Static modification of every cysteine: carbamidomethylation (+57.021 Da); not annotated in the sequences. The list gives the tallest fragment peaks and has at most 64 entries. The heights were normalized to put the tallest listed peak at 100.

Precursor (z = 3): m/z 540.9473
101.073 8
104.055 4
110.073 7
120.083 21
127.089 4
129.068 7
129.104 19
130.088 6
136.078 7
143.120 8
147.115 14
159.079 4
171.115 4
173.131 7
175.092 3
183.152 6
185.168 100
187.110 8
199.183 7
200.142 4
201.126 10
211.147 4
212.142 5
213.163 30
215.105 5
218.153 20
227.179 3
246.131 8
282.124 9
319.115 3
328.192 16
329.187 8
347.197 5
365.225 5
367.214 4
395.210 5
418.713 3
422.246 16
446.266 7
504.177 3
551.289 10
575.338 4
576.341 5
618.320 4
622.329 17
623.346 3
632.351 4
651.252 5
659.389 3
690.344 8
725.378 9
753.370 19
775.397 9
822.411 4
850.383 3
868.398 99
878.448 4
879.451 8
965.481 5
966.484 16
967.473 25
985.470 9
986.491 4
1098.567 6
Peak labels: 101.07 a2, 110.07 imm H, 120.08 imm F, 129.07 b2, 129.10 y1-H2O, 130.09 y1-NH3, 136.08 imm Y, 147.12 y1, 200.14 y2-H2O, 201.13 y2-NH3, 218.15 y2, 282.12 int GSH, 329.19 y3-H2O, 347.20 y3, 395.21 int LGSH, 446.27 y4, 618.32 y10++, 690.34 y12++, 775.40 y14++, 822.41 y7, 967.47 y8-H2O, 985.47 y8, 1098.57 y9
Proposed sequence: AGLGSHIYN(deam)NFVEAK
Match probability: 0.60
Alternative assignments: AGLGSHIYNN(deam)FVEAK 0.35
Protein: Glutamine synthetase (glnA, A0AAW8RGU0)
Precursor neutral mass: 1619.820 Da

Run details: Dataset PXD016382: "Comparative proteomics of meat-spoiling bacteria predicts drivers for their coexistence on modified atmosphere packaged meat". Sample details: material: bacterial cells; medium: meat simulation medium; time: exponential growth phase. Protease used: trypsin. Acquired on Q Exactive HF-X with HCD.